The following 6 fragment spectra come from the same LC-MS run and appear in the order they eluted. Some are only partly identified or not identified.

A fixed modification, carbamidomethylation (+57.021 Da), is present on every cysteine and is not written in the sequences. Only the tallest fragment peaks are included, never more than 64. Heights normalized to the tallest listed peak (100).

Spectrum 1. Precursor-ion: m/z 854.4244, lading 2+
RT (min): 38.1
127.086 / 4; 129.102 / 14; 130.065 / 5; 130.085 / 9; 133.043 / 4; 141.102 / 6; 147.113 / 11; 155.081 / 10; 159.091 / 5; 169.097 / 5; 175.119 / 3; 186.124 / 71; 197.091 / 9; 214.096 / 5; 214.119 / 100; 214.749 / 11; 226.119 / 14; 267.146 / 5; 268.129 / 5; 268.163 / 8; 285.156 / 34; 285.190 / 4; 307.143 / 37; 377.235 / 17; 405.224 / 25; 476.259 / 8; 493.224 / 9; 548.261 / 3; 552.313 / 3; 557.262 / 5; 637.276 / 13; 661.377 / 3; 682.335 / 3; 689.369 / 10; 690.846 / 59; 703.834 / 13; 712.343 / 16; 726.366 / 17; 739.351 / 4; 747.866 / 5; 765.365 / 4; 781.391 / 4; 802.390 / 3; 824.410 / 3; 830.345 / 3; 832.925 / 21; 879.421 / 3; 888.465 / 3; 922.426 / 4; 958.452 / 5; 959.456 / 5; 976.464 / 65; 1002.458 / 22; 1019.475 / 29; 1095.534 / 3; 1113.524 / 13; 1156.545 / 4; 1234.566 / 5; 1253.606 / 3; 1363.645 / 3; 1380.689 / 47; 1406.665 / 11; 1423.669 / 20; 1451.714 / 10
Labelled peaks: -
Best match: no peptide assigned

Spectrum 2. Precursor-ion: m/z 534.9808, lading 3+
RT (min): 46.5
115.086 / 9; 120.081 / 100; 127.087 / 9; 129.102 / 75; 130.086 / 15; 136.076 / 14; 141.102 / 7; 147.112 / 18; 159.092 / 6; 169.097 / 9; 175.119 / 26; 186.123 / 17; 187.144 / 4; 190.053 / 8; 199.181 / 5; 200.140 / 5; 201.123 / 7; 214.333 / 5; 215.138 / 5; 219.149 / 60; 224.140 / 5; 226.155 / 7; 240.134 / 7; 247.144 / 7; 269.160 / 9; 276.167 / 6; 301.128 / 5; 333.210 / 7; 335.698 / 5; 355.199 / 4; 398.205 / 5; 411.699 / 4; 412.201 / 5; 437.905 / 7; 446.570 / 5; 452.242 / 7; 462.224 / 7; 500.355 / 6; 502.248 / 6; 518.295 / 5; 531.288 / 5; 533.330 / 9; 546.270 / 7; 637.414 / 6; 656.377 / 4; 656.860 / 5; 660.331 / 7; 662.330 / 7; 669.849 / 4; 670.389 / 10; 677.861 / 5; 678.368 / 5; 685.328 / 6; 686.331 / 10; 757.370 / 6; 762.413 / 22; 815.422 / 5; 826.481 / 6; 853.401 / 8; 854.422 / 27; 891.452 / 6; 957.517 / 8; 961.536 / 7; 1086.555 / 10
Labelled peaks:
* 120.081 = imm. F
* 175.119 = y(1)
* 276.167 = y(2)
* 355.199 = internal-KEP
* 518.295 = y(4)
* 762.413 = y(6)
* 891.452 = y(7)
Best match: IKVLEKEPFLETR via the M+1 peak 0.70 or other 0.30

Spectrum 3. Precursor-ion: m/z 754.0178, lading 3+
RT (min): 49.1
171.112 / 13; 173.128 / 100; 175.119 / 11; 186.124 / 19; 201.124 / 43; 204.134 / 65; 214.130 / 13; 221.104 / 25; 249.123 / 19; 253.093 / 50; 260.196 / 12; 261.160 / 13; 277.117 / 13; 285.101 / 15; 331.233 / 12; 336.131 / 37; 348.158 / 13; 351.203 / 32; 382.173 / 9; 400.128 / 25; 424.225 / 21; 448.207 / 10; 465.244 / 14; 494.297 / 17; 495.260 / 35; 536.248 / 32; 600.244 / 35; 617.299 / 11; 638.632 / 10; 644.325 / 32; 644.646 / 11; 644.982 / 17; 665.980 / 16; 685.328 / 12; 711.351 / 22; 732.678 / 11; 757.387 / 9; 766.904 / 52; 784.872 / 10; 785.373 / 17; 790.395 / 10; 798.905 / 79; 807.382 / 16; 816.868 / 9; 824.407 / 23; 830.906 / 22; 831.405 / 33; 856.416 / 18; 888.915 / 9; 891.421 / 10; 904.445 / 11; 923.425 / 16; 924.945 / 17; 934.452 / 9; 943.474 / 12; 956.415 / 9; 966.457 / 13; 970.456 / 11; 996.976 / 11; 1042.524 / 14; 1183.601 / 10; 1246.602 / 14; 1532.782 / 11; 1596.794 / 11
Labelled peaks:
* 173.128 = a(2)
* 186.124 = y(2)-18
* 201.124 = b(2)
* 204.134 = y(2)
* 348.158 = b(3)
* 351.203 = y(3)
* 400.128 = internal-M(ox)HD
* 465.244 = y(4)
* 536.248 = b(5)-64
* 600.244 = b(5)
* 685.328 = y(6)
* 732.678 = p-64^3+
* 816.868 = b(14)^2+
* 830.906 = y(14)^2+
* 831.405 = y(14)^2+ isotope
* 1042.524 = y(9)
Best match: SIM(ox)HDPM(diox)AMRPFLGYNFGK 0.45 or SIM(ox)HDPMAM(diox)RPFLGYNFGK 0.45 or other 0.10

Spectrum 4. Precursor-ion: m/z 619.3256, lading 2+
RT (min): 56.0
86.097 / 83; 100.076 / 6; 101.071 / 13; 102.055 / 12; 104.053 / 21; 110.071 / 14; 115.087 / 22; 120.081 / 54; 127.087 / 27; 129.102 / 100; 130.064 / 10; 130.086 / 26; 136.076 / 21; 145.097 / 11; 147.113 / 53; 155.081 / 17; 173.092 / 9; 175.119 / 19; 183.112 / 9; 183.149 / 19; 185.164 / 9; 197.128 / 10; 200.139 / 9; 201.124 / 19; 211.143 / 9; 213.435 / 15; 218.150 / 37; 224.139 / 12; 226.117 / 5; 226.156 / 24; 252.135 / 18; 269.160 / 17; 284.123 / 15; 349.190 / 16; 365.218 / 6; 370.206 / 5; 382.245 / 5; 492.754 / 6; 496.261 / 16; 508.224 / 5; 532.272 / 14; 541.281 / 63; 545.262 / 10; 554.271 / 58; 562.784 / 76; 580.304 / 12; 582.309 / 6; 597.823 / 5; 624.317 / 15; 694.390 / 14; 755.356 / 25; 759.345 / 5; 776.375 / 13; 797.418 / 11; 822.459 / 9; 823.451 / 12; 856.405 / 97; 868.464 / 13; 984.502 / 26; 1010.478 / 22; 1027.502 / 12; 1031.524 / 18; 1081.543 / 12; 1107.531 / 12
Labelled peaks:
* 86.097 = imm. L/I
* 101.071 = imm. Q
* 104.053 = imm. M
* 120.081 = imm. F
* 129.102 = y(1)-18
* 130.086 = y(1)-17
* 147.113 = y(1)
* 183.149 = a(2)
* 200.139 = y(2)-18
* 201.124 = y(2)-17
* 211.143 = b(2)
* 218.150 = y(2)
* 269.160 = internal-PK(carb)
* 349.190 = y(3)
* 365.218 = b(3)-17
* 370.206 = internal-PK(carb)T
* 382.245 = b(3)
* 496.261 = y(4)
* 508.224 = internal-TMQF
* 554.271 = y(9)-17^2+
* 562.784 = y(9)^2+
* 624.317 = y(5)
* 755.356 = y(6)
* 776.375 = internal-PK(carb)TMQF
* 856.405 = y(7)
* 1010.478 = y(8)-17
* 1027.502 = y(8)
* 1107.531 = y(9)-17
Best match: IPK(carb)TMQFMAK 0.75 or (carb)-IPKTMQFMAK 0.15

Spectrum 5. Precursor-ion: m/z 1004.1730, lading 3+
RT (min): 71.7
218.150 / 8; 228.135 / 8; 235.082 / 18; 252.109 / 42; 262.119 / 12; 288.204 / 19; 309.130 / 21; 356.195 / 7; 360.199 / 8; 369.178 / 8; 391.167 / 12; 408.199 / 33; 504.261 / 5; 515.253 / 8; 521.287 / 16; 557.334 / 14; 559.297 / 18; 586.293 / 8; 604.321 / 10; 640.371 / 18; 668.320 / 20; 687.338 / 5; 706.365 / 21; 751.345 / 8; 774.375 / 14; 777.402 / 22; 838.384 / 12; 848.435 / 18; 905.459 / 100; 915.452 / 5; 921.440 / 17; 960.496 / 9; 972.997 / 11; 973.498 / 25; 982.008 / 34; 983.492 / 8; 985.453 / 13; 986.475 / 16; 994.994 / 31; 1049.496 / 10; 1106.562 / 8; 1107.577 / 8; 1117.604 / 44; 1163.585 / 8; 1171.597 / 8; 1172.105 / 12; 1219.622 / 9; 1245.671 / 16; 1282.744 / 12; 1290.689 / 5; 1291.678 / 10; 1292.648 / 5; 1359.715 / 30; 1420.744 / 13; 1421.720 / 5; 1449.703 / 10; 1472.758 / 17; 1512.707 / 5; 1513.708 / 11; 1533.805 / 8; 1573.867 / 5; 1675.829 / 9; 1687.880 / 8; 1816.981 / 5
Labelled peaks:
* 228.135 = internal-LN
* 235.082 = b(2)-17
* 252.109 = b(2)
* 309.130 = b(3)
* 356.195 = internal-LNQ
* 360.199 = y(3)
* 408.199 = b(4)
* 504.261 = b(5)-17
* 521.287 = b(5)
* 559.297 = y(6)
* 604.321 = b(6)-64
* 668.320 = b(6)
* 706.365 = y(7)
* 777.402 = y(8)
* 848.435 = y(9)
* 905.459 = y(10)
* 1117.604 = y(12)
* 1171.597 = y(23)^2+
* 1172.105 = y(23)^2+ isotope
* 1245.671 = y(13)
* 1292.648 = y(25)-18^2+
* 1359.715 = y(14)
* 1687.880 = y(17)
Best match: NHGVIM(ox)PDANKENTLNQLVGAAFGAAGQR via the M+1 peak 0.98
Matched intensity: 51%; Cleavages seen: 15 of 28; Order not shown by the fragments: N1-H2, P7-E12, N13-L15, L18-V19, G24-A26, G27-R29

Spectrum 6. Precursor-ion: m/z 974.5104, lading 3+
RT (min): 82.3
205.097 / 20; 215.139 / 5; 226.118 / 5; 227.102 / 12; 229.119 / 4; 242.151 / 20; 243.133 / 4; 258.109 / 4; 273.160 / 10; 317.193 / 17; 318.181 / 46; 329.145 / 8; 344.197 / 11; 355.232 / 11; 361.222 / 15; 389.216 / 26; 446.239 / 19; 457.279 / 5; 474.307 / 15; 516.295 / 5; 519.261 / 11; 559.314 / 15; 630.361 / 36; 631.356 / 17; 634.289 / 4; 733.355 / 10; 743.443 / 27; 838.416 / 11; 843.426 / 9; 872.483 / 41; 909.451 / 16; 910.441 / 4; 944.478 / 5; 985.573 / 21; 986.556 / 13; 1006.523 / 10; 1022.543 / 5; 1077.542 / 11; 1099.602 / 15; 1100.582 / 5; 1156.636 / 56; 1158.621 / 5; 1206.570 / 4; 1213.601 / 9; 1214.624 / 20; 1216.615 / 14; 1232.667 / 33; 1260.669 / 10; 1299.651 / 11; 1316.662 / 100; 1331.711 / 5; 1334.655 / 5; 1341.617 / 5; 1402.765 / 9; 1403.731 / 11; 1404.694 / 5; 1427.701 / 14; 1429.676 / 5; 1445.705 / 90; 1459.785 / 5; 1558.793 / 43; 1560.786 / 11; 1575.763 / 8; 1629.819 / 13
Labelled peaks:
* 559.314 = y(10)-18^2+
* 843.426 = b(8)
* 1077.542 = b(10)
* 1206.570 = b(11)
* 1232.667 = y(11)
* 1334.655 = b(12)
* 1402.765 = y(13)
* 1575.763 = b(15)
Best match: VASSRQDVYAEQLAGIPEFANLGPLFK via the M+1 peak 0.50 or other 0.50

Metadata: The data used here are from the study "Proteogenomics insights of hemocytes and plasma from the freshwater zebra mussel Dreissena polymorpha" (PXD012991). The sample was prepared from Dreissena polymorpha. Cleaved with trypsin. For these measurements the instrument was Q Exactive.